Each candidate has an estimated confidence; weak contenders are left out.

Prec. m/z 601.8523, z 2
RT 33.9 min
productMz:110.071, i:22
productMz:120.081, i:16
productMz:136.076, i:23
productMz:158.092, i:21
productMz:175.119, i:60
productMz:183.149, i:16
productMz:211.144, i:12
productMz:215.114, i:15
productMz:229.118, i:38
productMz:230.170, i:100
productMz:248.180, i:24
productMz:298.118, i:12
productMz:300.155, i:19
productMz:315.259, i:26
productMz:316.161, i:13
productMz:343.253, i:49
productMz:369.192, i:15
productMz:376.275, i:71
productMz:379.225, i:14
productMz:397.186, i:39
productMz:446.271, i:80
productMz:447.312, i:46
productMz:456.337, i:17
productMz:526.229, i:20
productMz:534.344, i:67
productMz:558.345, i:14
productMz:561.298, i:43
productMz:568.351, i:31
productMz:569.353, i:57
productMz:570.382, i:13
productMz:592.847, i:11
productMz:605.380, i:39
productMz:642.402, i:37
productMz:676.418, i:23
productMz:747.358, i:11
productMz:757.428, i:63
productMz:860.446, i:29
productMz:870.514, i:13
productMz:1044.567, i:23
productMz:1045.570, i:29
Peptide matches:
#1 [TMT6plex]-IIADN[Deamidated]LTGR (99%)
Modifications: a TMT 6/10/11-plex tag on the N-terminus and deamidation on N5; Formula: C49[13C]4H92N13[15N]O17; Mass error: +2.6 ppm; Explained intensity: 48%; Cleavages seen: 6 of 8; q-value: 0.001; Observed mass: 1201.690 Da
Labelled peaks: whole tag 230.170, y4 446.271, b5 757.428, y1 175.119, b1 343.253, y5 561.298, b4 642.402, y8 860.446, a1 315.259, y1-NH3 158.092, int(IAD) 300.155, b2 456.337, y2-NH3 215.114, y3-NH3 316.161, b6 870.514, y7 747.358, parent-H2O^2 592.847

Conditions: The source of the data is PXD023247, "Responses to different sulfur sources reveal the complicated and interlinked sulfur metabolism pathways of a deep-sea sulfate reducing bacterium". Organism: Oceanidesulfovibrio marinus. Sample conditions: run type: fraction series; strain: CS1; material: cells. Protease for the digest: trypsin. Data were collected with HCD fragmentation on Q Exactive Plus.